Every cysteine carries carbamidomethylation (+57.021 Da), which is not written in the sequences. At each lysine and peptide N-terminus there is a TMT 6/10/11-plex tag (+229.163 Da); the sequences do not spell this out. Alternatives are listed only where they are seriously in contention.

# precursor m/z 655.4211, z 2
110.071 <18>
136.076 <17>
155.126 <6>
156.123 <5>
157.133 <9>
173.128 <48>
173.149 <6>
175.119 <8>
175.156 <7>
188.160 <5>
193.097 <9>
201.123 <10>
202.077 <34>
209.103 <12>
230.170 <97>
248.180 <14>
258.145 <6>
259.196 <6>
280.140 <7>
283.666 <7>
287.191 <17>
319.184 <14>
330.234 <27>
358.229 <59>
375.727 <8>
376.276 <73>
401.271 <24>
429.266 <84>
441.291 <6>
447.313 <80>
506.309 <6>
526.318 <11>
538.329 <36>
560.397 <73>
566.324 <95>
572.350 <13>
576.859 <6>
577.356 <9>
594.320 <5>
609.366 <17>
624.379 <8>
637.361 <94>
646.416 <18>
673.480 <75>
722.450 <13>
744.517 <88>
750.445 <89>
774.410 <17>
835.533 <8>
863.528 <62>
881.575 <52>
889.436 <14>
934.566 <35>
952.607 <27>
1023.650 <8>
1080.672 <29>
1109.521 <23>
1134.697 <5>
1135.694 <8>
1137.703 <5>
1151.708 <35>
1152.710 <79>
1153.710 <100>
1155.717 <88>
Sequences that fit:
1. GAAHALLAK 99%
Modified residues: only the fixed ones; Chemical formula: C54[13C]8H106N14[15N]2O14; Theoretical neutral mass: 1308.8284 Da; Precursor mass error: -0.5 ppm; Bond coverage: 8 of 8; Order not shown by the fragments: none
Annotated peaks: Imm-H 110.071, int(AH) 209.103, intact tag 230.170, a1 259.196, int(AAH) 280.140, b4^2+ 283.666, b1 287.191, b5^2+ 319.184, a2 330.234, b2 358.229, b6^2+ 375.727, y1 376.276, a3 401.271, b3 429.266, y6^2+ 441.291, y2 447.313, a4 538.329, y3 560.397, b4 566.324, a5 609.366, b5 637.361, prec-H2O^2+ 646.416, y4 673.480, a6 722.450, y5 744.517, b6 750.445, a7 835.533, b7 863.528, y6 881.575, b8 934.566, y7 952.607, y8 1023.650

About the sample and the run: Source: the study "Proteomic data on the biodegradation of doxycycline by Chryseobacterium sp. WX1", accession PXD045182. The sample was obtained from Chryseobacterium sp. P567. Sample details: strain: WX1; material: cells; time: 24 h; medium: doxycycline degradation medium. Enzyme used for proteolysis: trypsin. Which instrument and fragmentation? Orbitrap Exploris 480 and HCD.